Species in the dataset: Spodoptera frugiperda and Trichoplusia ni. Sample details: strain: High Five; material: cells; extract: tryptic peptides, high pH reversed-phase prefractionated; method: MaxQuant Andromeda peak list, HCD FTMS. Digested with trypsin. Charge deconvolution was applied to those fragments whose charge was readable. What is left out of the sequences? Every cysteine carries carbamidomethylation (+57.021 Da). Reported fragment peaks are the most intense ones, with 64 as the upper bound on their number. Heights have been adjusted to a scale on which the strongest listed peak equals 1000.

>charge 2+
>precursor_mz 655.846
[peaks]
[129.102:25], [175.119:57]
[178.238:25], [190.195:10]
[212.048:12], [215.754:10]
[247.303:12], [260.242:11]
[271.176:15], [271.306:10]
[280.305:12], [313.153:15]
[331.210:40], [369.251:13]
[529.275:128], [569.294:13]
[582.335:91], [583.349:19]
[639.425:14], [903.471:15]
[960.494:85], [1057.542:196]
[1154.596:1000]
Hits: {"GVPPGGTYPAAPAR": "probable"}
Modified residues: none
Chemical formula: C59H91N17O17
Monoisotopic mass: 1309.6779 Da
Share of listed intensity explained: 88%
Backbone bonds with an ion: 6 of 13
Order not shown by the fragments: G1-V2, G6-Y8, P9-A13
Ions assigned: y12+ (1154.596), y11+ (1057.542), y11++ (529.275), y6+ (582.335), y10+ (960.494), y1+ (175.119), a2+ (129.102), internal PGGT (313.153), y9+ (903.471)